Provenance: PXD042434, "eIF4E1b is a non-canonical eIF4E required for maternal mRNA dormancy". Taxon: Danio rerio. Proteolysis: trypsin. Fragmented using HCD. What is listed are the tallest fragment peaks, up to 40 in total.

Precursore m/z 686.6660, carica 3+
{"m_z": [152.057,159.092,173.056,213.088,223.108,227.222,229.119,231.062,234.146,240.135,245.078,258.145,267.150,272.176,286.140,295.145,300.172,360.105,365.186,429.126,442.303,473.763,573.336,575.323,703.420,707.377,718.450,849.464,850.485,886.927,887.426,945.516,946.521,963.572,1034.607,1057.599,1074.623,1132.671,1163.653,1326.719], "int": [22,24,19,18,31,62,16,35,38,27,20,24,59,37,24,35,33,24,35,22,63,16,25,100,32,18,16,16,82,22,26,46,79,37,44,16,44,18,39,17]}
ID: DGIDDESYEAIFKPIMSK - confident
Modified residues: none; Precursor mass error: +4.8 ppm; Intensity explained: 43%; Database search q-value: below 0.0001; Species: Danio rerio; Neutral mass: 2056.976 Da
Interpreted peaks: y_2+ = 234.146, y_3+ = 365.186, y_5+ = 575.323, y_6+ = 703.420, y_7+ = 850.485, y_8+ = 963.572, y_9+ = 1034.607, y_10+ = 1163.653, y_11+ = 1326.719, y_12++ = 707.377, y_15++ = 886.927, b_2+ = 173.056, b_3+ = 286.140, a_3+ = 258.145, int. DDE = 360.105, y_15++ 13C = 887.426